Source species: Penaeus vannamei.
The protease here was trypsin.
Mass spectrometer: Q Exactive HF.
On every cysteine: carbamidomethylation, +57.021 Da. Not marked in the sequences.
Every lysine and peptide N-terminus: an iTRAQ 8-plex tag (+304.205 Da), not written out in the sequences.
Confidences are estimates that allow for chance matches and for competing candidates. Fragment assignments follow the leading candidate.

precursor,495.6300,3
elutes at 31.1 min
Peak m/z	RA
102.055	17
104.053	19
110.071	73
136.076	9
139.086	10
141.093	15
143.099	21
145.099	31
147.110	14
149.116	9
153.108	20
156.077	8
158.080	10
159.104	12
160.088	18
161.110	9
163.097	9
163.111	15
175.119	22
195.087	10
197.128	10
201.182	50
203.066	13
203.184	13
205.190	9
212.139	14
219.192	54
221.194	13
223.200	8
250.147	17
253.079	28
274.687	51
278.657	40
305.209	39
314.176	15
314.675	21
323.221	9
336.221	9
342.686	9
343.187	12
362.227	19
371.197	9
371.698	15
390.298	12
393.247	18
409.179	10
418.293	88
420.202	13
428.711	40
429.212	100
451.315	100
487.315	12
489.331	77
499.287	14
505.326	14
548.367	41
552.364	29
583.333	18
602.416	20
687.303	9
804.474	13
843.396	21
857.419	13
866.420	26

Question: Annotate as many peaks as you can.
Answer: [(451.315, "y1"), (552.364, "y2"), (418.293, "b1"), (489.331, "b2"), (602.416, "b3"), (804.474, "b5"), (390.298, "a1"), (102.055, "Imm-E"), (305.209, "intact tag")]

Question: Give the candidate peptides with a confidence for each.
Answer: IALSDETK, firm, 99%

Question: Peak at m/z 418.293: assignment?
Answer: The ion b1 gives the peak at m/z 418.293; it corresponds to the first residue (I), charge 1+.

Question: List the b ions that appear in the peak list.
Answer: b1, b2, b3 and b5.